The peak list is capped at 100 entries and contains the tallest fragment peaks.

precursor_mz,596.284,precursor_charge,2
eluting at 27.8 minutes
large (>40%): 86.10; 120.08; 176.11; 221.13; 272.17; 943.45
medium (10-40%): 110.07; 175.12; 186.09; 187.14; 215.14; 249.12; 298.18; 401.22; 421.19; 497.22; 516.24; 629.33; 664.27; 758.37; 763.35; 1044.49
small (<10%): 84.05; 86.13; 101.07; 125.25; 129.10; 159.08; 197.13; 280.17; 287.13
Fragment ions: E-H2O immonium 84.05; L/I immonium 86.10; Q immonium 101.07; F immonium 120.08; int. TG 159.08; y1+ 175.12; int. GQ 186.09; a2+ 221.13; b2+ 249.12; y2+ 272.17; int. TGQ 287.13; y3+ 401.22; y4+ 516.24; y5+ 629.33; y6+ 758.37; y8+ 943.45; y9+ 1044.49
Shortlist:
1. FTGQELDEPR, firm
Molecular formula: C51H78N14O19
Calculated mass: 1190.5568 Da
Share of listed intensity explained: 68%
Cleavages seen: 8 of 9

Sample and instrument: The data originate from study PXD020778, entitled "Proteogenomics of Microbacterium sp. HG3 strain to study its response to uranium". The biological source of the sample is Microbacterium sp. Recorded for this sample: strain: HG3. Protease used: trypsin. Source instrument: Q Exactive HF.